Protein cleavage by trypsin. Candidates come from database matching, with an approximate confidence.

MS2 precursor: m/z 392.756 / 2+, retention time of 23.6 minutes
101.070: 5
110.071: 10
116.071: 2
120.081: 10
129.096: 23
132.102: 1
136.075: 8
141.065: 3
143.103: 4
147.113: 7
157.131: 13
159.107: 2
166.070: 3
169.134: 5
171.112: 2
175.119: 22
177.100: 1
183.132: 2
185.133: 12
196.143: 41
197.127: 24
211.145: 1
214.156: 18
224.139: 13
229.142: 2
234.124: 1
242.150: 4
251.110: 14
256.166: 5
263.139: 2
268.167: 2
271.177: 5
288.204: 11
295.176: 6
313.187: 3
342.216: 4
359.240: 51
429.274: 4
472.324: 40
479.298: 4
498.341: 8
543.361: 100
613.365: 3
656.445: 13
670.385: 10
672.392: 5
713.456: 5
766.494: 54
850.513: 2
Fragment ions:
m/z 175.119: y1
m/z 288.204: y2
m/z 359.240: y3
m/z 472.324: y4
m/z 543.361: y5
m/z 656.445: y6
m/z 242.150: b2
m/z 313.187: b3
m/z 271.177: y2-NH3
m/z 342.216: y3-NH3
m/z 224.139: b2-H2O
m/z 295.176: b3-H2O
m/z 479.298: b5-H2O
m/z 101.070: a1
m/z 214.156: a2
m/z 256.166: internal-ALA
Proposed sequence: QLALALR
Certainty: 0.50
Also possible: QLALAIR (0.50)
Mass alone cannot separate the I and L versions.
Precursor neutral mass: 783.497 Da